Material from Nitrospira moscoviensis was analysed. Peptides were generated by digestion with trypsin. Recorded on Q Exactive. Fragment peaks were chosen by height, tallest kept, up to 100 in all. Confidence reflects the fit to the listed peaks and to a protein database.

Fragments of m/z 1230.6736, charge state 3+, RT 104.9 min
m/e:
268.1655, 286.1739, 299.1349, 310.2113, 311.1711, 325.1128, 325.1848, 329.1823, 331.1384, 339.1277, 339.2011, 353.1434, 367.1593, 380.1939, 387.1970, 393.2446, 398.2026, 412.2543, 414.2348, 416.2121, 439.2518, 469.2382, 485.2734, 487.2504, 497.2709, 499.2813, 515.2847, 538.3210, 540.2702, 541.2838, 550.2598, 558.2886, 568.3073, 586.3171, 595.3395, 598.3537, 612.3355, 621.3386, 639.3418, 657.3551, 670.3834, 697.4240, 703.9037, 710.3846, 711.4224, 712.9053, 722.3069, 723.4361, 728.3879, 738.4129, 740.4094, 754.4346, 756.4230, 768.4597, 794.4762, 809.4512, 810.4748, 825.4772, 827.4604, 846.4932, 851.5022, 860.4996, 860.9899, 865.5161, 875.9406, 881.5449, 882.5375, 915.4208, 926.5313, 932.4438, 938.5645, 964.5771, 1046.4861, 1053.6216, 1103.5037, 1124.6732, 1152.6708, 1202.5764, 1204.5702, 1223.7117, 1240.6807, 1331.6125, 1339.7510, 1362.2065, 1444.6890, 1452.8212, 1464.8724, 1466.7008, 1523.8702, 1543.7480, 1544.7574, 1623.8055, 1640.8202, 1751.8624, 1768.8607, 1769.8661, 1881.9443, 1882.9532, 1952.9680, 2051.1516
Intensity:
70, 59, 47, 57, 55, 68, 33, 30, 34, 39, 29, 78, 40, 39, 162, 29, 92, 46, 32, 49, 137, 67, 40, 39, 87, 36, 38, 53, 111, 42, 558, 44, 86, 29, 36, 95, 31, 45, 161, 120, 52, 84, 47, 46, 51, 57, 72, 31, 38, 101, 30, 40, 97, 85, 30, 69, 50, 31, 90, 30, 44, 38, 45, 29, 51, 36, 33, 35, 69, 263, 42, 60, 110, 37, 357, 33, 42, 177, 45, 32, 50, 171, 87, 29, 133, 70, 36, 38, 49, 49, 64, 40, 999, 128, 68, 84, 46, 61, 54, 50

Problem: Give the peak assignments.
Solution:
268.1655,int. PLG
286.1739,int. ALT
310.2113,int. PVI
325.1848,int. QPV
329.1823,int. AGTV
339.2011,int. LQP
353.1434,y6-NH3++
387.1970,y3
398.2026,b5-H2O
414.2348,int. VADK
416.2121,b5
439.2518,int. PVIE
497.2709,b6-H2O
515.2847,b6
538.3210,int. PVIEV
550.2598,y4
568.3073,b7-H2O
586.3171,b7
595.3395,int. PVIEVG
612.3355,b14-NH3++
639.3418,b8-H2O
657.3551,b8
670.3834,b15++
722.3069,y6
738.4129,b9-H2O
756.4230,b9
809.4512,b10-H2O
810.4748,b18-NH3++
827.4604,b10
860.4996,b19-H2O++
860.9899,b19-NH3++
875.9406,y16-H2O++
915.4208,y8-NH3
926.5313,b11
932.4438,y8
1046.4861,y9
1103.5037,y10
1202.5764,y11
1240.6807,b14
1331.6125,y12
1339.7510,b15
1444.6890,y13
1452.8212,b16
1523.8702,b17
1543.7480,y14
1544.7574,y14 13C
1623.8055,y15-NH3
1640.8202,y15
1751.8624,y16-NH3
1768.8607,y16
1769.8661,y16 13C
1881.9443,y17
1882.9532,y17 13C

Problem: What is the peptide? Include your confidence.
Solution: VSAGTVAAVAVADKVLALTALQPVIEVGNPLGDYPDR (prob. 99%)